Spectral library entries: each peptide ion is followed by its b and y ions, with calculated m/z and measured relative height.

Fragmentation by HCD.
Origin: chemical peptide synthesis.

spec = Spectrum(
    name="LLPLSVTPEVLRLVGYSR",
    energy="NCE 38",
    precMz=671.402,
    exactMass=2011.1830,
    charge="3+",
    peak_list=[
    (788.446, 999, "y14^2"),
    (844.988, 390, "y15^2"),
    (893.515, 330, "y16^2"),
    (644.872, 270, "y11^2"),
    (695.396, 200, "y12^2"),
    (175.119, 170, "y1"),
    (744.930, 170, "y13^2"),
    (227.175, 110, "b2"),
    (531.825, 60, "y9^2"),
    (694.388, 40, "y6"),
    (482.236, 30, "y4"),
    (581.304, 20, "y5"),
    (262.151, 10, "y2"),
    (324.228, 10, "b3")
]
)

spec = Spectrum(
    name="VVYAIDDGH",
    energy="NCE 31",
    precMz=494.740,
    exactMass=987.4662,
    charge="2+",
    peak_list=[
    (790.337, 999, "y7"),
    (156.077, 759, "y1"),
    (199.144, 559, "b2"),
    (556.236, 490, "y5"),
    (627.273, 480, "y6"),
    (443.152, 340, "y4"),
    (213.098, 270, "y2"),
    (328.125, 240, "y3"),
    (362.207, 100, "b3"),
    (889.405, 70, "y8"),
    (395.672, 60, "y7^2"),
    (433.245, 50, "b4")
]
)

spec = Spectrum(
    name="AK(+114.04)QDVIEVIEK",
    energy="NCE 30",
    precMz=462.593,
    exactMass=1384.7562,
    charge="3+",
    peak_list=[
    (617.350, 999, "y5"),
    (656.336, 759, "b5"),
    (730.435, 639, "y6"),
    (557.268, 569, "b4"),
    (488.308, 559, "y4"),
    (389.239, 430, "y3"),
    (276.155, 390, "y2"),
    (147.113, 260, "y1"),
    (314.182, 190, "b2"),
    (279.138, 130, "b4^2"),
    (442.241, 100, "b3"),
    (365.721, 60, "y6^2"),
    (769.420, 60, "b6"),
    (829.503, 40, "y7"),
    (898.463, 40, "b7"),
    (385.214, 20, "b6^2"),
    (944.530, 10, "y8")
]
)